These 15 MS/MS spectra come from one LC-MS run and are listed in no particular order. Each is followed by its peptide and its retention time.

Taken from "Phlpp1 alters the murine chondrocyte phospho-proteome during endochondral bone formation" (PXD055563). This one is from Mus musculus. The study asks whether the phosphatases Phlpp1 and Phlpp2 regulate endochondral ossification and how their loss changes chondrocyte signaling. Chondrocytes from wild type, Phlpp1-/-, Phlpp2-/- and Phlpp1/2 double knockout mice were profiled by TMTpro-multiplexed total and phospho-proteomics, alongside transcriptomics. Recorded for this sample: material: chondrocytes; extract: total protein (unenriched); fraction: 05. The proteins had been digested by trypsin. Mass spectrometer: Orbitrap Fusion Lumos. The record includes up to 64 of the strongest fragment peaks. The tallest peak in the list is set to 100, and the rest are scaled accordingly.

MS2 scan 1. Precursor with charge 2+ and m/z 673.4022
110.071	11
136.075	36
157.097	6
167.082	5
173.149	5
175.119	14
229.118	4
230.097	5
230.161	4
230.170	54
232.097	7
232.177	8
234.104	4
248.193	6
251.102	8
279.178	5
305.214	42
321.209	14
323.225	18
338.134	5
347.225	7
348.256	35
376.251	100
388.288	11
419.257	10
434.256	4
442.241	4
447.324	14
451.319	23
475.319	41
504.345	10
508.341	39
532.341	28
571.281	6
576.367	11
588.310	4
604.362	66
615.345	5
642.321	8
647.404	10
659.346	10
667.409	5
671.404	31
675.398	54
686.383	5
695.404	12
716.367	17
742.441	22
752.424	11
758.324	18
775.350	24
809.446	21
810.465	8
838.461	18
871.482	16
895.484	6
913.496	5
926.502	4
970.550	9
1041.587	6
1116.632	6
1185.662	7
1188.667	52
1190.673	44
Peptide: [TMTpro]-AVEAYGK[TMTpro] (prob. 99%)
Ions assigned:
imm. Y	136.075
VE internal	229.118
cleaved tag	305.214
a1	348.256
b1	376.251
a2	447.324
y1	451.319
b2	475.319
y2	508.341
a3	576.367
b3	604.362
a4	647.404
y3	671.404
b4	675.398
y4	742.441
a5	810.465
b5	838.461
y5	871.482
b6	895.484
y6	970.550
Retention time: 55.4 min

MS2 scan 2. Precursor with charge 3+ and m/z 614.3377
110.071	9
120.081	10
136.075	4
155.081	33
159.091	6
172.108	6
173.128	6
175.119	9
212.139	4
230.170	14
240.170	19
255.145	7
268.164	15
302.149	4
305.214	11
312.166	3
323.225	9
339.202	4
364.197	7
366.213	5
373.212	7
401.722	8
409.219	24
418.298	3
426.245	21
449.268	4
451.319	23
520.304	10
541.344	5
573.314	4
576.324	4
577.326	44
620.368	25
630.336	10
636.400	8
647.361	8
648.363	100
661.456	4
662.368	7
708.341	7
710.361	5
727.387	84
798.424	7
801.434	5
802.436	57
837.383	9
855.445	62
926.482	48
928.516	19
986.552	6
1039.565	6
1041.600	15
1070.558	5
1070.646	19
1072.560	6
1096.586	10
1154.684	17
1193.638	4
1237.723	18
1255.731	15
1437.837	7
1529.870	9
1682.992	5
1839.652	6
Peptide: [TMTpro]-GSAGAPGIAGAPGFPGPR (prob. 99%)
Ions assigned:
imm. F	120.081
PG internal	155.081
y1	175.119
y2-NH3	255.145
PGI internal	268.164
PGF internal	302.149
cleaved tag	305.214
y3-NH3	312.166
APGI internal	339.202
y7^2	364.197
y4-NH3	409.219
y4	426.245
b2	449.268
b3	520.304
y5	573.314
b4	577.326
a5	620.368
y6	630.336
b5	648.363
y7-NH3	710.361
y7	727.387
y8	798.424
b7	802.436
y9	855.445
y10	926.482
b9	986.552
y11	1039.565
y12	1096.586
y13	1193.638
Retention time: 76.4 min

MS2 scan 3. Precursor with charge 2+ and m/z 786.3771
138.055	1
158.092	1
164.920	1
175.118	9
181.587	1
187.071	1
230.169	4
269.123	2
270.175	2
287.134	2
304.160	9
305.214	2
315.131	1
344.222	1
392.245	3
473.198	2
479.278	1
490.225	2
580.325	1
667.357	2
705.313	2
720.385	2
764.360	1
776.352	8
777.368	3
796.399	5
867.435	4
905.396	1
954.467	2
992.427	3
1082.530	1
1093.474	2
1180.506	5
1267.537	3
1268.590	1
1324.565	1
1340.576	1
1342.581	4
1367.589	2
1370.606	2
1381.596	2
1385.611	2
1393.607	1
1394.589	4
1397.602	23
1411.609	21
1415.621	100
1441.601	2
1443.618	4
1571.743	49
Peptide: [TMTpro]-SSTSEASQGEER (prob. 99%)
Ions assigned:
y1-NH3	158.092
y1	175.118
y2-NH3	287.134
y2	304.160
cleaved tag	305.214
QGE internal	315.131
b1	392.245
y4-NH3	473.198
b2	479.278
y4	490.225
b3	580.325
b4	667.357
y6	705.313
y7	776.352
parent-H2O^2	777.368
b5	796.399
b6	867.435
y8	905.396
b7	954.467
y9	992.427
b8	1082.530
y10	1093.474
y11	1180.506
b10	1268.590
parent	1571.743
Retention time: 19.5 min

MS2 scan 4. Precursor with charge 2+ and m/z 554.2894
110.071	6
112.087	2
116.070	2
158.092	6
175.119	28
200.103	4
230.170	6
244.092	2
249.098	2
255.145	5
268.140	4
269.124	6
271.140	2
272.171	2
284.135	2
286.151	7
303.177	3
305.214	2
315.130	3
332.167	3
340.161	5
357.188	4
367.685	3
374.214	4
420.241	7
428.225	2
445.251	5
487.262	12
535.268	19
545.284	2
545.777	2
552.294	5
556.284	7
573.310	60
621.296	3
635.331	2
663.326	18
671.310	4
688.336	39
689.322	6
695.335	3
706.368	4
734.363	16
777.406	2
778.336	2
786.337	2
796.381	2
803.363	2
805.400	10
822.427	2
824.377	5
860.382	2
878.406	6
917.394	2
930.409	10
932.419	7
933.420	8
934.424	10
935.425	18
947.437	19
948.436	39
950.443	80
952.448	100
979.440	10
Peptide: [TMTpro]-DDQAAQR (prob. 99%)
Ions assigned:
imm. R-NH3	112.087
y1-NH3	158.092
y1	175.119
QAA internal	271.140
y2-NH3	286.151
y2	303.177
cleaved tag	305.214
DQA internal	315.130
y3-NH3	357.188
y3	374.214
b1	420.241
y4-NH3	428.225
y4	445.251
b2	535.268
parent-H2O^2	545.284
parent-NH3^2	545.777
y5-NH3	556.284
y5	573.310
a3	635.331
b3	663.326
y6-NH3	671.310
y6	688.336
a4	706.368
b4	734.363
a5	777.406
b5	805.400
Retention time: 16.4 min

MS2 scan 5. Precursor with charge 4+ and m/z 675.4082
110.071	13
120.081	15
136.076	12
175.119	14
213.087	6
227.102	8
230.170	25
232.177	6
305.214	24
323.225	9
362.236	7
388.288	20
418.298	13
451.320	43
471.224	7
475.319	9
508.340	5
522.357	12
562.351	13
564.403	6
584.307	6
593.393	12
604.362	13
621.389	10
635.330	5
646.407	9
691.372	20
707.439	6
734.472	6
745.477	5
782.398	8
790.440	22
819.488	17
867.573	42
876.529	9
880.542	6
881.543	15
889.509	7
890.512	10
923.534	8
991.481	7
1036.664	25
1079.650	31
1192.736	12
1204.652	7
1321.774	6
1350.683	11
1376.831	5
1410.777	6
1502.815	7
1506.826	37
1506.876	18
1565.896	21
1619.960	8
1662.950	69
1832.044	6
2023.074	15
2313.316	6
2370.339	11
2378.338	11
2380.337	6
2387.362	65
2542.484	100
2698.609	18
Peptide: [TMTpro]-GIEK[TMTpro]PPFELPDFIK[TMTpro]R (prob. 99%)
Ions assigned:
imm. F	120.081
y1	175.119
cleaved tag	305.214
b1	362.236
PPFE internal	471.224
b2	475.319
PPFEL internal	584.307
b3	604.362
y4	867.573
b4	1036.664
y6	1079.650
y7	1192.736
y8	1321.774
b8	1506.876
y10	1565.896
b9	1619.960
y11	1662.950
b11	1832.044
parent	2698.609
Retention time: 103.8 min

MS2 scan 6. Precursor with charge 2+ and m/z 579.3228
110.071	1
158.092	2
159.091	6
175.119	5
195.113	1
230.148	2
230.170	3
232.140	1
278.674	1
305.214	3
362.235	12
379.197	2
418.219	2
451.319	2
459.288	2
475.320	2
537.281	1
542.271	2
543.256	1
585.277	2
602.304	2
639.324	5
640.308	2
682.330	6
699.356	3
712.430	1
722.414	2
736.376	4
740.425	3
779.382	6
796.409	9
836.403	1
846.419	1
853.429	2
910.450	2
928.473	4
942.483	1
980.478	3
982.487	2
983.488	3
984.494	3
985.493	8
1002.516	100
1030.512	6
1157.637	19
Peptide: [TMTpro]-GPPPSWGR (prob. 99%)
Ions assigned:
y1-NH3	158.092
imm. W	159.091
y1	175.119
y2	232.140
cleaved tag	305.214
b1	362.235
PPPS internal	379.197
y3	418.219
b2	459.288
y5-NH3	585.277
y5	602.304
y6-NH3	682.330
y6	699.356
a5	712.430
b5-H2O	722.414
b5	740.425
y7-NH3	779.382
y7	796.409
parent	1157.637
Retention time: 53.6 min

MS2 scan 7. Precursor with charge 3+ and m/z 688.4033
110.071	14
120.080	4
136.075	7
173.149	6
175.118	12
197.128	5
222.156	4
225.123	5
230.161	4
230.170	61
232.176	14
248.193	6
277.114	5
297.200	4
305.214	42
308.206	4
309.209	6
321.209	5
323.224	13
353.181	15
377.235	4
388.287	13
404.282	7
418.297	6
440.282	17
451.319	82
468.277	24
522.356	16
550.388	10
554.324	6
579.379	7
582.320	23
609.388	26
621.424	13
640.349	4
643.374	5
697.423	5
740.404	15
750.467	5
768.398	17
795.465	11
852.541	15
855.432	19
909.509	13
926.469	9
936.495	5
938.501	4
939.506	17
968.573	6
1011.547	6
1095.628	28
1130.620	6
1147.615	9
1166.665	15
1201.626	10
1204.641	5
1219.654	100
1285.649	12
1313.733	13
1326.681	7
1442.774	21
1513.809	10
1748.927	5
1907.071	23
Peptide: [TMTpro]-K[TMTpro]DQDAFEAVK[TMTpro] (prob. 99%)
Ions assigned:
imm. F	120.080
cleaved tag	305.214
y1	451.319
y2	550.388
y3	621.424
y4	750.467
b2	852.541
y6	968.573
b4	1095.628
b5	1166.665
b6	1313.733
y9	1326.681
b7	1442.774
b8	1513.809
Retention time: 67.8 min

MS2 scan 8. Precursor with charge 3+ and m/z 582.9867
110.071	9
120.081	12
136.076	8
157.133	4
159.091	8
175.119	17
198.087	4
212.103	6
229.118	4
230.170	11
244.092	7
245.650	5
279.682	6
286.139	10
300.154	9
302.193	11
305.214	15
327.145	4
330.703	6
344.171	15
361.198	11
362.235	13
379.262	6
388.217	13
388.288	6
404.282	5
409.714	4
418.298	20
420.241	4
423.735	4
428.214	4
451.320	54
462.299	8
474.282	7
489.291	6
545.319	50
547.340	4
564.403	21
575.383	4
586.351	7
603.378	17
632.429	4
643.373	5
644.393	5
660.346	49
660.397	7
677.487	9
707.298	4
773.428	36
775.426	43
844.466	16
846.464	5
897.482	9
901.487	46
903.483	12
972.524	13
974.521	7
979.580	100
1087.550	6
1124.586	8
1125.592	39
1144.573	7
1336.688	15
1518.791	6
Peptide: [TMTpro]-GQLGDAGALDAIWR (prob. 99%)
Ions assigned:
imm. W	159.091
y1	175.119
LD internal	229.118
GDA internal	244.092
LGD internal	286.139
ALD internal	300.154
cleaved tag	305.214
y2-NH3	344.171
y2	361.198
b1	362.235
a2	462.299
y3	474.282
y4	545.319
a3	575.383
b3-NH3	586.351
b3	603.378
b4-NH3	643.373
y5	660.346
b4	660.397
y6	773.428
b5	775.426
y7	844.466
b6	846.464
y8	901.487
b7	903.483
y9	972.524
b8	974.521
y10	1087.550
y11	1144.573
Retention time: 102.2 min

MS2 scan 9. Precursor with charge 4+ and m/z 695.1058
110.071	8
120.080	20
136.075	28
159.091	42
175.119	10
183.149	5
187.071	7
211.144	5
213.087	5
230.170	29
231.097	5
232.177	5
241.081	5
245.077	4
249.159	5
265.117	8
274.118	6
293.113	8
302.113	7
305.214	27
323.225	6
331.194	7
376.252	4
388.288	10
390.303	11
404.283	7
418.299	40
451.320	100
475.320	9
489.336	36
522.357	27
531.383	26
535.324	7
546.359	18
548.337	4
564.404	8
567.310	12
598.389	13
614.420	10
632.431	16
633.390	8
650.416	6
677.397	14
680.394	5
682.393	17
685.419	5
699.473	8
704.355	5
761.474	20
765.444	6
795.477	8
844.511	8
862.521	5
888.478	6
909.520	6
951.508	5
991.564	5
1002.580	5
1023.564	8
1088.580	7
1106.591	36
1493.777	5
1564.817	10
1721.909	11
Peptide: [TMTpro]-LLTETEDWLYEEGEDQAK[TMTpro] (prob. 99%)
Ions assigned:
imm. Y	136.075
imm. W	159.091
EG internal	187.071
TE-H2O internal	213.087
TE internal	231.097
ED internal	245.077
YE-CO internal	265.117
DW-CO internal	274.118
YE internal	293.113
DW internal	302.113
cleaved tag	305.214
a1	390.303
b1	418.299
y1	451.320
y2	522.357
b2	531.383
b3-H2O	614.420
b3	632.431
y3-NH3	633.390
y3	650.416
b4	761.474
y4	765.444
b5-H2O	844.511
b5	862.521
y6	951.508
b6	991.564
b7-H2O	1088.580
b7	1106.591
Retention time: 117.6 min

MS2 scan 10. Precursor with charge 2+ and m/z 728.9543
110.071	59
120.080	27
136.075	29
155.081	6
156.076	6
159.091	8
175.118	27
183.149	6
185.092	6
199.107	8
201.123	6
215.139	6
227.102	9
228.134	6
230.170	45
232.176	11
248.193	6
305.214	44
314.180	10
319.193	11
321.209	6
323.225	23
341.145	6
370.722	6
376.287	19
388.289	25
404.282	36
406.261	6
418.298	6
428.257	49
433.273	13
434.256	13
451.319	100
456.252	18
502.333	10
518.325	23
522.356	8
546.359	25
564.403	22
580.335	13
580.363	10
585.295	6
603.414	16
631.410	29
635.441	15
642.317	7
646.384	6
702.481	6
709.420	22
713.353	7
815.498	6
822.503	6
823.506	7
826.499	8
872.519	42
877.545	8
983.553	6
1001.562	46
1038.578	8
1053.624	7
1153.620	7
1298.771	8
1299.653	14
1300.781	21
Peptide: [TMTpro]-VNLVFEK[TMTpro] (prob. 95%)
Ions assigned:
imm. F	120.080
cleaved tag	305.214
a1	376.287
b1	404.282
y1	451.319
b2	518.325
y2	580.363
a3	603.414
b3	631.410
y3-H2O	709.420
y4	826.499
b5	877.545
y6	1053.624
Retention time: 94.9 min

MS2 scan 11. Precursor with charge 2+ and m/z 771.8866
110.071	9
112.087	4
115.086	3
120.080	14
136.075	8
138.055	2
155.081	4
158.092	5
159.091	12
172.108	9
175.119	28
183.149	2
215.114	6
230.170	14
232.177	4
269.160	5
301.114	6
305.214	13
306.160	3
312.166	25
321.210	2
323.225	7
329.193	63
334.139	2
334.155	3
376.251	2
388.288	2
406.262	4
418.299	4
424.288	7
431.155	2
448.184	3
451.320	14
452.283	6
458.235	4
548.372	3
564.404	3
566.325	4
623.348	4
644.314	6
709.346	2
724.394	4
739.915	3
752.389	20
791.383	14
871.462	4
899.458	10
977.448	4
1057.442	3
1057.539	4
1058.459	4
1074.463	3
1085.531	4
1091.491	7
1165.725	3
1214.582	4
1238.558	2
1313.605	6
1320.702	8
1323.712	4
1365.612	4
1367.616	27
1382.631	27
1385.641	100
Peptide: [TMTpro]-FNGEFWEPGR (prob. 99%)
Ions assigned:
imm. R-NH3	112.087
imm. F	120.080
PG internal	155.081
y1-NH3	158.092
imm. W	159.091
y1	175.119
y2-NH3	215.114
NGE internal	301.114
cleaved tag	305.214
FW-CO internal	306.160
y3-NH3	312.166
y3	329.193
GEF internal	334.139
FW internal	334.155
a1	424.288
NGEF internal	448.184
b1	452.283
y4	458.235
b2	566.325
b3	623.348
y5	644.314
a4	724.394
b4	752.389
y6	791.383
a5	871.462
b5	899.458
y8	977.448
a6	1057.539
y9-NH3	1074.463
b6	1085.531
y9	1091.491
b7	1214.582
Retention time: 90.5 min

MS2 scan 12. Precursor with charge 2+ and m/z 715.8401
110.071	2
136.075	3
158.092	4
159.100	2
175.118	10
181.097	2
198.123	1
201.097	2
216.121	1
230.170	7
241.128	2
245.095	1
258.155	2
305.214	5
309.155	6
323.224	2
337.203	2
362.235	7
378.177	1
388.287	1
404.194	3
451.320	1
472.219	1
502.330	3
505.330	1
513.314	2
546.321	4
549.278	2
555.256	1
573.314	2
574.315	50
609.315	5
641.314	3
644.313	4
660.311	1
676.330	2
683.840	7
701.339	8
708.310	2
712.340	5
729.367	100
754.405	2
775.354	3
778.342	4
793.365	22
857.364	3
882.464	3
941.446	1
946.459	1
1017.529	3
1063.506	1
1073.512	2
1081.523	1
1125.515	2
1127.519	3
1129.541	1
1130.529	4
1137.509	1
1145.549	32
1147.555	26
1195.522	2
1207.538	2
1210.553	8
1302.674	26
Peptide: [TMTpro]-GPDPM[Oxidation]QYM[Oxidation]R (prob. 95%)
Ions assigned:
imm. Y	136.075
y1-NH3	158.092
y1	175.118
y2-CH4SO	258.155
cleaved tag	305.214
b1	362.235
a3	546.321
y4-CH4SO	549.278
b3	574.315
parent-CH4SO^2	683.840
b5-CH4SO	754.405
y6-CH4SO	793.365
y6	857.364
b6-CH4SO	882.464
b6	946.459
Retention time: 40.0 min

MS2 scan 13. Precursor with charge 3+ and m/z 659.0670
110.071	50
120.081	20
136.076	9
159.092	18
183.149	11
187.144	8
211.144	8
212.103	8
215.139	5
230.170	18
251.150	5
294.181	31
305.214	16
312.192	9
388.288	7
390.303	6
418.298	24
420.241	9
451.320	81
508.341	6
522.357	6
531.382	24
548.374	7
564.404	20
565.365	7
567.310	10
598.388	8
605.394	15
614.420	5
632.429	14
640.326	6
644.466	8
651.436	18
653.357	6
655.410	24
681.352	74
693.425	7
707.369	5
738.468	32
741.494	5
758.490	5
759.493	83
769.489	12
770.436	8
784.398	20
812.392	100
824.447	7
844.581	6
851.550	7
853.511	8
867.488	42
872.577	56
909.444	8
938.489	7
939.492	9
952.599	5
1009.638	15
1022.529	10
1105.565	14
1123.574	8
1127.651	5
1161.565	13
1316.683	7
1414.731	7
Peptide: [TMTpro]-LLIDIHVPDGFK[TMTpro] (prob. 99%)
Ions assigned:
imm. H	110.071
imm. F	120.081
IH internal	251.150
cleaved tag	305.214
a1	390.303
b1	418.298
y1	451.320
b2	531.382
y2	598.388
b3	644.466
y3	655.410
b4	759.493
y4	770.436
a5	844.581
y5	867.488
b5	872.577
b6	1009.638
Apparently also in the isolation window: [TMTpro]-DFNMPLTISSLK[TMTpro] (3+), giving y2 564.404, b2 567.310, y3 651.436, b3 681.352, y4 738.468, b4 812.392, y5 851.550, b5 909.444, y6 952.599, b6 1022.529, b7 1123.574
Retention time: 111.5 min

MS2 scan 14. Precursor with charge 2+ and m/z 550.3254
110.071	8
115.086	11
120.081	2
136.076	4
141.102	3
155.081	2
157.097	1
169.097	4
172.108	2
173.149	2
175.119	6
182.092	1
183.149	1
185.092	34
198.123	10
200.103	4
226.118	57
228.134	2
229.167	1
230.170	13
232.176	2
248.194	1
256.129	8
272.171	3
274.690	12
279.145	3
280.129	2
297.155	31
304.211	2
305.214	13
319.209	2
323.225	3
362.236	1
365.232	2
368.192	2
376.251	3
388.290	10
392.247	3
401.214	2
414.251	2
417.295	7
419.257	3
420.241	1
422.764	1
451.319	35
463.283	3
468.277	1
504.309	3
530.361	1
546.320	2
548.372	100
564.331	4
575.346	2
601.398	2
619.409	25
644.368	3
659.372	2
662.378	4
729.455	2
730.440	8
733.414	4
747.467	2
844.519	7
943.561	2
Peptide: [Acetyl]-AAAPQAPK[TMTpro] (prob. 99%)
Ions assigned:
AP-CO internal	141.102
a2	157.097
AP internal	169.097
QA-CO internal	172.108
b2	185.092
PQ-CO internal	198.123
QA internal	200.103
PQ internal	226.118
a3	228.134
b3	256.129
APQ internal	297.155
cleaved tag	305.214
AAPQ internal	368.192
y5-NH3^2	414.251
y5^2	422.764
y1	451.319
y2-H2O	530.361
y2	548.372
y3-H2O	601.398
y3	619.409
y4-H2O	729.455
y4-NH3	730.440
y4	747.467
y5	844.519
Retention time: 45.6 min

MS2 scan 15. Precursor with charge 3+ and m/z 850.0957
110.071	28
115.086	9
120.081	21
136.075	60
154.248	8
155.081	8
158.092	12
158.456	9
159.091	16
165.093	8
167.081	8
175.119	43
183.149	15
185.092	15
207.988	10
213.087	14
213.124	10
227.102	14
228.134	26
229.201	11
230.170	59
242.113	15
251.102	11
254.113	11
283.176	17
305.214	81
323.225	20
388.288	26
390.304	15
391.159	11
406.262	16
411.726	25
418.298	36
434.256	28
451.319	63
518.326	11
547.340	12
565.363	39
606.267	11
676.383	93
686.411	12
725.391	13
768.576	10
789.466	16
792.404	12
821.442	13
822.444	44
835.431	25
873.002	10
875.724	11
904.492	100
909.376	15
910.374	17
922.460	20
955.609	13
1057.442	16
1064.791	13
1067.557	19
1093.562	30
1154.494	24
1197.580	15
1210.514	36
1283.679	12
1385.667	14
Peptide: [TMTpro]-EIEIDYTGTEPSSPC[Carbamidomethyl]NK[TMTpro] (prob. 99%)
Ions assigned:
imm. Y	136.075
cleaved tag	305.214
a1	406.262
y4^2	411.726
b1	434.256
y1	451.319
b2	547.340
y2	565.363
b3	676.383
y3	725.391
b4	789.466
y4	822.444
b5	904.492
b6	1067.557
y7	1093.562
Retention time: 79.6 min